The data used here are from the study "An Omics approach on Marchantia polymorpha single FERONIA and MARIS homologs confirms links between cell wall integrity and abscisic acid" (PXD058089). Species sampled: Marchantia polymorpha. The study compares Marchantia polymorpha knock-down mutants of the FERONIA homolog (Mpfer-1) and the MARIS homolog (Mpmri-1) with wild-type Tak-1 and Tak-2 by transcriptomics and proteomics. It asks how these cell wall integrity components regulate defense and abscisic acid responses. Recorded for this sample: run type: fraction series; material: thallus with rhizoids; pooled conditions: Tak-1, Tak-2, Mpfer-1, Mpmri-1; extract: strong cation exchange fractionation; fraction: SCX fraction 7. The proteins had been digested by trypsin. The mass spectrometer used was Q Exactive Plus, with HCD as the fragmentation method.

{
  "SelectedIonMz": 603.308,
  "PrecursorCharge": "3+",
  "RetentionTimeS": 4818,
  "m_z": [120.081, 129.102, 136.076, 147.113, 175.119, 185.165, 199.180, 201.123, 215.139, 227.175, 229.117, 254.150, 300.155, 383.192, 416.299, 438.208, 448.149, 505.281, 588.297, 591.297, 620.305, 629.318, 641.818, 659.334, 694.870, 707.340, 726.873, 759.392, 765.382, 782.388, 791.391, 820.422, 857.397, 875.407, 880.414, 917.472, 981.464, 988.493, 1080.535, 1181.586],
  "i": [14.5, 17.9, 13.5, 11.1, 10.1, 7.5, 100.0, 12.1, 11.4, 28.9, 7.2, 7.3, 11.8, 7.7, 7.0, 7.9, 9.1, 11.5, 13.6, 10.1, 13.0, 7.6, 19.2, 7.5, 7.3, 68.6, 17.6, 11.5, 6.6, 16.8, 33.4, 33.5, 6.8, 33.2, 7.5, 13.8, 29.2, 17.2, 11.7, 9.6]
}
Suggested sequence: SKESGVATDLLSDMNIK 0.99
Mods: none | Molecular formula: C75H130N20O29S | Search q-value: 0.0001 | Neutral mass: 1806.902 Da
Fragment ions: 147.113 y(1) +K, 505.281 y(4) +MNI, 620.305 y(5) +D, 707.340 y(6) +S, 820.422 y(7) +L, 588.297 b(6), 659.334 b(7) +A, 875.407 b(9) +TD, 438.208 b(9)++, 988.493 b(10) +L, 129.102 y(1)-H2O, 857.397 b(9)-H2O, 448.149 internal SDMN